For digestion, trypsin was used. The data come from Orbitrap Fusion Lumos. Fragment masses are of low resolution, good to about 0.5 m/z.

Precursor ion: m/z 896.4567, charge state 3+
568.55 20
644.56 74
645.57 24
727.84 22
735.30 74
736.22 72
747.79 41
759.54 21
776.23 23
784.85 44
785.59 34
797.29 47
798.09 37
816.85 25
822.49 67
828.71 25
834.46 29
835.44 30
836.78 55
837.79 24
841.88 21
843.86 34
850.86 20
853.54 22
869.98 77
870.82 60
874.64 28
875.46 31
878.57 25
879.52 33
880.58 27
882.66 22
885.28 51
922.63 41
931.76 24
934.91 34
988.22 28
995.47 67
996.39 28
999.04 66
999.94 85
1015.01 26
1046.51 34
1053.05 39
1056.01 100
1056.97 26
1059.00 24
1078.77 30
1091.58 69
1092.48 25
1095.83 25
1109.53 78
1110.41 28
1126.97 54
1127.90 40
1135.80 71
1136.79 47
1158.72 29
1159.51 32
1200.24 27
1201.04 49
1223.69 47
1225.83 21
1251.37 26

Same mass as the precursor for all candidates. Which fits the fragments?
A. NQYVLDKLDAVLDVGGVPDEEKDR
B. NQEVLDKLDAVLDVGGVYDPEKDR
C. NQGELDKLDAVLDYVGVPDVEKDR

NQEVLDKLDAVLDVGGVYDPEKDR, labeled B.

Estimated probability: 99%
Annotated peaks:
ion	m/z
y20^2+	1109.53
y5	644.56
y10	1135.80
y18^2+	995.47
y10 isotope	1136.79
y7	922.63
y9	1078.77
y21^2+	1158.72
y16^2+ or b17-H2O^2+	874.64
y5 isotope	645.57
b13^2+	727.84
y6	759.54
b11	1225.83
y10^2+	568.55